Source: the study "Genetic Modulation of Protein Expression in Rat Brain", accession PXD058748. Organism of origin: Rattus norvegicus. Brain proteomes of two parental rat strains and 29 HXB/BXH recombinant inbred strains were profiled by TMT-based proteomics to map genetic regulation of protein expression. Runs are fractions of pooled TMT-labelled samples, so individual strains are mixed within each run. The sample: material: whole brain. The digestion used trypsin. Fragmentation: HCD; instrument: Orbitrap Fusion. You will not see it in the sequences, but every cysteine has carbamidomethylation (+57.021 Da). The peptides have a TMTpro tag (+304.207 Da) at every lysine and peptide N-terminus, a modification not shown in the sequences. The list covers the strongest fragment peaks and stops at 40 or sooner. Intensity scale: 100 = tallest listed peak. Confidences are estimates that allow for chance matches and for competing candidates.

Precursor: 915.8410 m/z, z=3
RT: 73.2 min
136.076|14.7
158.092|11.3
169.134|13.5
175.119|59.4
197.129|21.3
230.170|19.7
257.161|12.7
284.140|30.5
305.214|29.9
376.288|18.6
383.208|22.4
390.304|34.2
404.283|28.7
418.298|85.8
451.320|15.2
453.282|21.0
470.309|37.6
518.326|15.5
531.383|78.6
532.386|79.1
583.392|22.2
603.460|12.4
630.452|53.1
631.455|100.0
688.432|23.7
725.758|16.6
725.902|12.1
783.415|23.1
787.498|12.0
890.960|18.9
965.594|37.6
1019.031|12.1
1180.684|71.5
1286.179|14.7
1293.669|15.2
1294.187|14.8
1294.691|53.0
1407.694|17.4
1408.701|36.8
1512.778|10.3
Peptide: VNLGVGAYRTDDSQPWVLPVVR
Match confidence: 90%
Mods: only the fixed ones | Calculated mass: 2744.4934 Da | Error: +2.8 ppm | Bond coverage: 10 of 21 | Protein match: Aspartate aminotransferase, cytoplasmic (Got1, P13221) | Species: Rattus norvegicus | Order taken from the database: L3-G4, G6-D11, S13-Q14, P15-V17, P19-V21
Peaks accounted for: y(1) at 175.119 | y(4) at 470.309 | y(5) at 583.392 | y(8) at 965.594 | y(10) at 1180.684 | b(1) at 404.283 | b(2) at 518.326 | b(4) at 688.432 | b(5) at 787.498 | b(11)++ at 725.902 | b(12)++ at 783.415 | b(14)++ at 890.960 | y(1)-NH3 at 158.092 | y(2)-NH3 at 257.161 | y(4)-NH3 at 453.282 | a(1) at 376.288 | int(PWV) at 383.208 | immonium Y at 136.076 | intact tag at 305.214